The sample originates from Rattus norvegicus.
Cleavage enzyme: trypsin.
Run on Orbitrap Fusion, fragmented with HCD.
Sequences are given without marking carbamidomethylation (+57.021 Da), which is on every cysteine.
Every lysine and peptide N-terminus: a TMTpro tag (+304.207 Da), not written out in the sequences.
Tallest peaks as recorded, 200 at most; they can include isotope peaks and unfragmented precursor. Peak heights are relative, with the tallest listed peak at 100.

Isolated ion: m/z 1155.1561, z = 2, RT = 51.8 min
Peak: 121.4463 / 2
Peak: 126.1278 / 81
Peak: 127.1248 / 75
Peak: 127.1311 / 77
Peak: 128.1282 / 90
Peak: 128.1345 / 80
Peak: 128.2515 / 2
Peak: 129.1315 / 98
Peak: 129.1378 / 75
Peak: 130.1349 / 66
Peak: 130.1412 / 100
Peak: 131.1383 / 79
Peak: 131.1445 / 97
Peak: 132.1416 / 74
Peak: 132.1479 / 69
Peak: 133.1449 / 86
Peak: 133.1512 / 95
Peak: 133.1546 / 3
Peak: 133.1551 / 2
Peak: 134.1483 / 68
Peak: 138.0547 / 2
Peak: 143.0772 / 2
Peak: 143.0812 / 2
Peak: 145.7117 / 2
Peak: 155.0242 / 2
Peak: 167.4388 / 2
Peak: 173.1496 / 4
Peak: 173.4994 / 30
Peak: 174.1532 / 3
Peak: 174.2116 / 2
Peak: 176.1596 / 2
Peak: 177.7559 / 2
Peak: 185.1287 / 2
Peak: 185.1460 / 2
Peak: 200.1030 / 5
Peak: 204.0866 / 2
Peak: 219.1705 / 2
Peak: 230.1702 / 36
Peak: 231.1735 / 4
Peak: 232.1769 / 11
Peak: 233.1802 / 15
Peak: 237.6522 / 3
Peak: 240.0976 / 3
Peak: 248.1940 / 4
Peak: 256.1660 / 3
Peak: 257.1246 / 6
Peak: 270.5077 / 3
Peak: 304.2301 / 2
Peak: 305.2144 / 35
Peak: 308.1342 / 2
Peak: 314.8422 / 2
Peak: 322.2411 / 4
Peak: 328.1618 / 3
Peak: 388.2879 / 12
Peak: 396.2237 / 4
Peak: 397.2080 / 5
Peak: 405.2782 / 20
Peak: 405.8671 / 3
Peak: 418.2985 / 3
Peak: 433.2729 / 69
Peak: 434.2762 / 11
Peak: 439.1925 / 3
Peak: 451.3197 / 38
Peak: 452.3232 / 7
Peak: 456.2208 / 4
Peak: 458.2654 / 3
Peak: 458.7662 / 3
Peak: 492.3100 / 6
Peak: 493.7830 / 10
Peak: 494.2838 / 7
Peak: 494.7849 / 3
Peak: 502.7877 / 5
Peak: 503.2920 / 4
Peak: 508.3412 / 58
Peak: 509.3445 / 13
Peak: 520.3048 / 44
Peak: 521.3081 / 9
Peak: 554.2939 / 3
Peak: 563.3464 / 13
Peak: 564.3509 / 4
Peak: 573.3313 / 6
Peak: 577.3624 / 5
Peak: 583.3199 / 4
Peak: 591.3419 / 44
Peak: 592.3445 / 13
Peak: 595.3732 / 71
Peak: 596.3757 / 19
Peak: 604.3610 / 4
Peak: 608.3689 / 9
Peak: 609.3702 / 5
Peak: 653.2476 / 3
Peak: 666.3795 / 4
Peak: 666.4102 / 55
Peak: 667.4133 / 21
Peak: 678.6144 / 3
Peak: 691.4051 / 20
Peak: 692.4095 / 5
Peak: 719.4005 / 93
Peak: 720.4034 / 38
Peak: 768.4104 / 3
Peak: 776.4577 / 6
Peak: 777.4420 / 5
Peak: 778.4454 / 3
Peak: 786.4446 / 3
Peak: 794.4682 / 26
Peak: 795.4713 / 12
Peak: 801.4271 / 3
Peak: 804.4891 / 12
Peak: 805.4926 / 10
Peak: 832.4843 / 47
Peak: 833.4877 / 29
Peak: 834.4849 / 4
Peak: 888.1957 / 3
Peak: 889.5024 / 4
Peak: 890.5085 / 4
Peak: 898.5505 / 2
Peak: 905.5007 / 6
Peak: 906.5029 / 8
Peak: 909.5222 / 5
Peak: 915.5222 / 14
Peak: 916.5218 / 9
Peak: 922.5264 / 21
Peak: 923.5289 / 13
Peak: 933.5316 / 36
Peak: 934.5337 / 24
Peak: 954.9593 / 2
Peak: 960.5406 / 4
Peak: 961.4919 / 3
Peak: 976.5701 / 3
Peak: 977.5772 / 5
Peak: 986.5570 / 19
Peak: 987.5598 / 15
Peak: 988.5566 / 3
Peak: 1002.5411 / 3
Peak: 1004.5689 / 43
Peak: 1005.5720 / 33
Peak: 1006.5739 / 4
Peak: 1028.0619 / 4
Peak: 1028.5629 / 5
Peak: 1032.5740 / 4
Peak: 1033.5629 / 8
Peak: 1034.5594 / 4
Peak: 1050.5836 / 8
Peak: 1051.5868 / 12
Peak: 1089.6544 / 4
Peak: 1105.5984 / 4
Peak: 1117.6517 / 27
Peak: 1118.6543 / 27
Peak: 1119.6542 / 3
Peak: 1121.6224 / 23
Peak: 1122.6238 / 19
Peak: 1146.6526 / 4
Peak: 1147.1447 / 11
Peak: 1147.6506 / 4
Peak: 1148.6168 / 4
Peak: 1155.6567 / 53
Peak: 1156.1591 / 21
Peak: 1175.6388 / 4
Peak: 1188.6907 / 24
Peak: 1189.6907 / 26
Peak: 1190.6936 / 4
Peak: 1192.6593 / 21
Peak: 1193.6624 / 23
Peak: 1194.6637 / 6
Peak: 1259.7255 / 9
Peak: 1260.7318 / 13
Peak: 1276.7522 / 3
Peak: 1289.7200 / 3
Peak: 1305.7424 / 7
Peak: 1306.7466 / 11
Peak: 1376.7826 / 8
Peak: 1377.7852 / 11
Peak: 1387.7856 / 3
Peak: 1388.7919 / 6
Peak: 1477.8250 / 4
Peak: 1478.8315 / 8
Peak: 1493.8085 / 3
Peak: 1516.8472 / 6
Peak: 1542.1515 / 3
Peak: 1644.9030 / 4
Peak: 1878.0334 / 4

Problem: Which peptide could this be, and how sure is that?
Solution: {"QSAQLTALAAQQQASGK": "secure, 99%"}

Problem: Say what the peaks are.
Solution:
m/z 451.3197: y1
m/z 508.3412: y2
m/z 595.3732: y3
m/z 666.4102: y4
m/z 794.4682: y5
m/z 922.5264: y6
m/z 1050.5836: y7
m/z 1121.6224: y8
m/z 1192.6593: y9
m/z 1305.7424: y10
m/z 1376.7826: y11
m/z 1477.8250: y12
m/z 433.2729: b1
m/z 520.3048: b2
m/z 591.3419: b3
m/z 719.4005: b4
m/z 832.4843: b5
m/z 933.5316: b6
m/z 1004.5689: b7
m/z 1117.6517: b8
m/z 1188.6907: b9
m/z 1259.7255: b10
m/z 1387.7856: b11
m/z 577.3624: y3-18
m/z 776.4577: y5-18
m/z 777.4420: y5-17
m/z 905.5007: y6-17
m/z 1032.5740: y7-18
m/z 1033.5629: y7-17
m/z 1175.6388: y9-17
m/z 573.3313: b3-18
m/z 915.5222: b6-18
m/z 986.5570: b7-18
m/z 405.2782: a1
m/z 492.3100: a2
m/z 563.3464: a3
m/z 691.4051: a4
m/z 804.4891: a5
m/z 976.5701: a7
m/z 1089.6544: a8
m/z 1146.6526: p-17^2+
m/z 143.0812: int AA
m/z 185.1287: int AL
m/z 200.1030: int AQ
m/z 256.1660: int ALA
m/z 257.1246: int QQ
m/z 328.1618: int AQQ
m/z 456.2208: int AQQQ
m/z 305.2144: cleaved tag
m/z 126.1278: tag reporter
m/z 127.1248: tag reporter
m/z 127.1311: tag reporter
m/z 128.1282: tag reporter
m/z 128.1345: tag reporter
m/z 129.1315: tag reporter
m/z 129.1378: tag reporter
m/z 130.1349: tag reporter
m/z 130.1412: tag reporter
m/z 131.1383: tag reporter
m/z 131.1445: tag reporter
m/z 132.1416: tag reporter
m/z 132.1479: tag reporter
m/z 133.1449: tag reporter
m/z 133.1512: tag reporter
m/z 133.1546: tag reporter
m/z 133.1551: tag reporter
m/z 134.1483: tag reporter
m/z 434.2762: b1 M+1
m/z 452.3232: y1 M+1
m/z 509.3445: y2 M+1
m/z 521.3081: b2 M+1
m/z 564.3509: a3 M+1
m/z 592.3445: b3 M+1
m/z 596.3757: y3 M+1
m/z 667.4133: y4 M+1
m/z 692.4095: a4 M+1
m/z 720.4034: b4 M+1
m/z 778.4454: y5-17 M+1
m/z 795.4713: y5 M+1
m/z 805.4926: a5 M+1
m/z 833.4877: b5 M+1
m/z 834.4849: b5 M+2
m/z 916.5218: b6-18 M+1
m/z 923.5289: y6 M+1
m/z 934.5337: b6 M+1
m/z 987.5598: b7-18 M+1
m/z 988.5566: b7-18 M+2
m/z 1005.5720: b7 M+1
m/z 1006.5739: b7 M+2
m/z 1034.5594: y7-17 M+1
m/z 1118.6543: b8 M+1
m/z 1119.6542: b8 M+2
m/z 1122.6238: y8 M+1
m/z 1147.1447: p-17^2+ M+1
m/z 1147.6506: p-17^2+ M+2
m/z 1189.6907: b9 M+1
m/z 1190.6936: b9 M+2
m/z 1193.6624: y9 M+1
m/z 1194.6637: y9 M+2
m/z 1260.7318: b10 M+1
m/z 1306.7466: y10 M+1
m/z 1377.7852: y11 M+1